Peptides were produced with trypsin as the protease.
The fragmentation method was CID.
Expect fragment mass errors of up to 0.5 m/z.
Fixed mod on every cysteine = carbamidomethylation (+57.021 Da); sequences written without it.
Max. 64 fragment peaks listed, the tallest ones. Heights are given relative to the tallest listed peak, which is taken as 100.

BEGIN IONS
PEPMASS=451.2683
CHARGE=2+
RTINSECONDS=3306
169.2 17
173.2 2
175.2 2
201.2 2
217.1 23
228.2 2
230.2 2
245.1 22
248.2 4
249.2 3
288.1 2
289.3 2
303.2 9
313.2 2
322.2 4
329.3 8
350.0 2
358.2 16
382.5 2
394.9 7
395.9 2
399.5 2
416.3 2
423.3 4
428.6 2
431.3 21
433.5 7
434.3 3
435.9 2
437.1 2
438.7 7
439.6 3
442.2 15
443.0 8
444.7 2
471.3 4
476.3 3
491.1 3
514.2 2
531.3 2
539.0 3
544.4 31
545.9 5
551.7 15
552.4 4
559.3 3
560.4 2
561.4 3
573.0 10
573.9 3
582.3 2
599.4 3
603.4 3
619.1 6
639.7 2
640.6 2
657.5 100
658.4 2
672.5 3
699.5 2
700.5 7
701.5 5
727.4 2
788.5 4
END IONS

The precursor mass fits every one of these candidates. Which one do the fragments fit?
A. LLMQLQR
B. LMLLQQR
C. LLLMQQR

B
Count of matched b and y ions: 9 for A, 13 for B and 8 for C.

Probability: 99%
Ions assigned: 175.2 y1 | 217.1 a2 | 245.1 b2 | 303.2 y2 | 329.3 y5²⁺ | 358.2 b3 | 431.3 y3 | 442.2 prec-H2O²⁺ | 471.3 b4 | 544.4 y4 | 599.4 b5 | 657.5 y5 | 658.4 y5+i | 727.4 b6 | 788.5 y6